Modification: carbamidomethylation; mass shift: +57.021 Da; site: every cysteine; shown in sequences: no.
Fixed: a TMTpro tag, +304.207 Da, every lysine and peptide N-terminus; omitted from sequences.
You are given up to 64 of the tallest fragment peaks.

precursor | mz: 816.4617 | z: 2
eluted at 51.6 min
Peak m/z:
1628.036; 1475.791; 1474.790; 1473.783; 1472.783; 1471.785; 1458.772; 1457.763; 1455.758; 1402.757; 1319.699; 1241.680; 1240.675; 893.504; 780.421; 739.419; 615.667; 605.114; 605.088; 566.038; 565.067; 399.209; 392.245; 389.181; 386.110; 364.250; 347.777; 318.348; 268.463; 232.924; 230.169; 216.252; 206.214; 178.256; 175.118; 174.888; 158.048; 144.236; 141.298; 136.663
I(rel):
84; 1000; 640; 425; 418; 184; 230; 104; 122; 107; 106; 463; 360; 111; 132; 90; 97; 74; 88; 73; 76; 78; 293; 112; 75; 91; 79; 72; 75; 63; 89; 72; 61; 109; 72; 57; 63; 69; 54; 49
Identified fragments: y10 M+1 (1241.68), y10 (1240.68), b1 (392.25), b4 (780.42), b5 (893.50), a1 (364.25), y6 (739.42), y3 (399.21), y1 (175.12)
ID: SPYQLVLQHSR
Probability correct: 0.98
Mods: only the fixed ones
Calculated mass: 1630.9116 Da
Precursor error: -1.7 ppm
Share of listed intensity explained: 26%
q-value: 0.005
Protein match: Transforming growth factor-beta-induced protein ig-h3 (TGFBI, Q15582)
Taxon: Homo sapiens
Observed mass: 1630.909 Da

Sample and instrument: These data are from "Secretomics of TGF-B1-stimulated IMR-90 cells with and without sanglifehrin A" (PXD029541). Sample organism: Homo sapiens. Experimental condition: strain: IMR-90; material: lung fibroblast culture supernatant (secretome); method: TMT multiplexed, Orbitrap Fusion Lumos; extract: tryptic peptides. Protease: trypsin.